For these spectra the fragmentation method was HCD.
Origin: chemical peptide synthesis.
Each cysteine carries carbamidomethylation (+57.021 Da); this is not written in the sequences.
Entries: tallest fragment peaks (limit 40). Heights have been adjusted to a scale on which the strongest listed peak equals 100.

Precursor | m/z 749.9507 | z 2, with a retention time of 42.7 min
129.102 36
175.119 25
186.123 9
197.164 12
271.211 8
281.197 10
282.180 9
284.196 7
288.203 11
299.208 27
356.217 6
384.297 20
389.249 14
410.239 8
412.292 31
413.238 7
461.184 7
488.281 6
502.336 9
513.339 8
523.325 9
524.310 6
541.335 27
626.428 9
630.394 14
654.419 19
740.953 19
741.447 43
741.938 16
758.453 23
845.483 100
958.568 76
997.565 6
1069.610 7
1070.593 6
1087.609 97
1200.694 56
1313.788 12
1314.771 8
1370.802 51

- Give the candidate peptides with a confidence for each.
  KGLLEISQQLTLR
Confidence in the match: almost certain

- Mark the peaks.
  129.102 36 none
175.119 25 y1+
186.123 9 b2+
197.164 12 none
271.211 8 a3+
281.197 10 b3-H2O+
282.180 9 b3-NH3+
284.196 7 int GLL
288.203 11 y2+
299.208 27 b3+
356.217 6 int LLE
384.297 20 a4+
389.249 14 y3+
410.239 8 none
412.292 31 b4+
413.238 7 int GLLE
461.184 7 none
488.281 6 none
502.336 9 y4+
513.339 8 a5+
523.325 9 b5-H2O+
524.310 6 b5-NH3+
541.335 27 b5+
626.428 9 a6+
630.394 14 y5+
654.419 19 b6+
740.953 19 none
741.447 43 b7+
741.938 16 none
758.453 23 y6+
845.483 100 y7+
958.568 76 y8+
997.565 6 b9+
1069.610 7 none
1070.593 6 y9-NH3+
1087.609 97 y9+
1200.694 56 y10+
1313.788 12 y11+
1314.771 8 none
1370.802 51 y12+

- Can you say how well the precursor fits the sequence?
  Theoretical m/z 749.9512; mass error -0.7 ppm.